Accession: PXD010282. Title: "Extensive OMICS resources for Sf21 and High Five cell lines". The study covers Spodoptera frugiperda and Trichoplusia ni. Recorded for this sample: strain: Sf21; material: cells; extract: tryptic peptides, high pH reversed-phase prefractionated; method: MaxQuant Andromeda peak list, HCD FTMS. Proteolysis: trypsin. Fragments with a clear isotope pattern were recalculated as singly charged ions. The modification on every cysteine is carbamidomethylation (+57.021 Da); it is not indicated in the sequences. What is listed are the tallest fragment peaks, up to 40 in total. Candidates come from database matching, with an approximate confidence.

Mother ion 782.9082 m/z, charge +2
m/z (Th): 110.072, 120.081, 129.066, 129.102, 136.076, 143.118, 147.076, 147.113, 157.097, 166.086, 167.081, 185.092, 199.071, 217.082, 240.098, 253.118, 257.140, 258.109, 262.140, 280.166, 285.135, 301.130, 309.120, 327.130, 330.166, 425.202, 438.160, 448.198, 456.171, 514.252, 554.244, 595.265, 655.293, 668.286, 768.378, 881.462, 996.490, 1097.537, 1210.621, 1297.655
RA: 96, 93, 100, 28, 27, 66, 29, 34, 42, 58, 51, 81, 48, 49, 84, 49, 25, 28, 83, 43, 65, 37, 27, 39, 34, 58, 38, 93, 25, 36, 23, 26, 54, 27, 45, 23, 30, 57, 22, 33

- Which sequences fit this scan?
  GLPSLTDILTEYN(deam)K
Probability: 0.99

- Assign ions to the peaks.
  147.113 (y1) | 262.140 (y2) | 425.202 (y3) | 554.244 (y4) | 655.293 (y5) | 768.378 (y6) | 881.462 (y7) | 996.490 (y8) | 1097.537 (y9) | 1210.621 (y10) | 1297.655 (y11) | 129.102 (y1-H2O) | 143.118 (a2) | 330.166 (int LTD) | 514.252 (int PSLTD) | 136.076 (immonium Y)

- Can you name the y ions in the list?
  y1, y2, y3, y4, y5, y6, y7, y8, y9, y10 and y11.

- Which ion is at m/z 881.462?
  The peak at m/z 881.462 is the ion y7, which here means the last 7 residues (ILTEYNK), charge 1+.

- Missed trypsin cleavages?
  None were missed.

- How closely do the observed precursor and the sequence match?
  Theory gives m/z 782.9089; the error is then -0.9 ppm.